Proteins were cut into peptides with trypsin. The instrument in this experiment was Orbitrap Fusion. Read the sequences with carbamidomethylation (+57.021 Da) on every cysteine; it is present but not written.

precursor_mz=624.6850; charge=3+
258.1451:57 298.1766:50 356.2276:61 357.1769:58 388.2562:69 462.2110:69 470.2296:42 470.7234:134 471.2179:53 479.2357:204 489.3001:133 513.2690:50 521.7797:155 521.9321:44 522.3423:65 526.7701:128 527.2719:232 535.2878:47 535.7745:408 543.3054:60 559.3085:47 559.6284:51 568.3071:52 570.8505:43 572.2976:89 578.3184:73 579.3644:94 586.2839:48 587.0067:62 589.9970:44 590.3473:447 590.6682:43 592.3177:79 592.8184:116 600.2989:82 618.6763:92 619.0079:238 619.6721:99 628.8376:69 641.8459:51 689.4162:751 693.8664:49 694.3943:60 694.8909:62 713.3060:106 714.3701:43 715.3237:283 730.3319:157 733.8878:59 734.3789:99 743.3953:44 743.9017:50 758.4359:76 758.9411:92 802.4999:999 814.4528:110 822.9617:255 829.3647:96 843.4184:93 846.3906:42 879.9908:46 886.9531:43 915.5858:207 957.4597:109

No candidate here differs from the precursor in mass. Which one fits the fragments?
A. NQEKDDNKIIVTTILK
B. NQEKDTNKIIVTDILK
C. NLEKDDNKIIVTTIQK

Answer: C

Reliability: 0.90
Competing matches: NIEKDDNKIIVTTIQK [0.05]
Ions assigned (best match): 258.1451 y(2)-17; 356.2276 int. NKI; 357.1769 b(3); 388.2562 y(3); 470.2296 b(8)-18^2; 470.7234 b(8)-17^2; 479.2357 b(8)^2; 489.3001 y(4); 522.3423 y(9)^2; 526.7701 b(9)-18^2; 535.7745 b(9)^2; 570.8505 y(10)-17^2; 572.2976 a(5); 579.3644 y(10)^2; 590.3473 y(5); 592.3177 b(10)^2; 600.2989 b(5); 618.6763 precursor-18^3; 619.0079 precursor-17^3; 641.8459 b(11)^2; 689.4162 y(6); 694.3943 y(12)^2; 694.8909 y(12)^2 M+1; 715.3237 b(6); 733.8878 b(13)-18^2; 734.3789 b(13)-17^2; 758.4359 y(13)^2; 758.9411 y(13)^2 M+1; 802.4999 y(7); 814.4528 y(14)-17^2; 822.9617 y(14)^2; 829.3647 b(7); 915.5858 y(8); 957.4597 b(8)